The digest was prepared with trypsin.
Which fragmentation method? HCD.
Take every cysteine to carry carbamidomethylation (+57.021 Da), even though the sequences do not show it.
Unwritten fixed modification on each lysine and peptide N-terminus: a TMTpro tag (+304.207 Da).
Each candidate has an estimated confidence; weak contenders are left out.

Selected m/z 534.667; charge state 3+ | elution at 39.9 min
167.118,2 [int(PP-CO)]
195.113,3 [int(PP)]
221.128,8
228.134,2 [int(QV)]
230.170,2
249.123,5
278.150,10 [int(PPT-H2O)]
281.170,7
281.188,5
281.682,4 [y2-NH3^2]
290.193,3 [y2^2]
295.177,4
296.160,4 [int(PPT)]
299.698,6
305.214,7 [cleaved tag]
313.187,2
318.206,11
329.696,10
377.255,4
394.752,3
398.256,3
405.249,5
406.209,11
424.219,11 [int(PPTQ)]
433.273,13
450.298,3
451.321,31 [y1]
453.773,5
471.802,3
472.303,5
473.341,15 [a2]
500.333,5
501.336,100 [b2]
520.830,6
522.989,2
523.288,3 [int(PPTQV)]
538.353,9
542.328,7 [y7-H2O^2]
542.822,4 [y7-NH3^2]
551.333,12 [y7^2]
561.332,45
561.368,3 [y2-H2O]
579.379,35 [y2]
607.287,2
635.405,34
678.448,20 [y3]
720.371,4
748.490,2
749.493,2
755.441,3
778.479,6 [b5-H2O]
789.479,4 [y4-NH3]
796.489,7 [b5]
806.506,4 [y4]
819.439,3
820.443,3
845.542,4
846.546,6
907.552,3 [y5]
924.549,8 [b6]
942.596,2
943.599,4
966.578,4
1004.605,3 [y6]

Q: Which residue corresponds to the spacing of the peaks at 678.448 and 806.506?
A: Gap 128.058: glutamine (Q), residue mass 128.059.

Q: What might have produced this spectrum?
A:
1. PVPPTQVQK: 99%

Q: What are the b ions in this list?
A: b2, b5 and b6.

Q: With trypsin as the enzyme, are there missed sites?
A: No, none.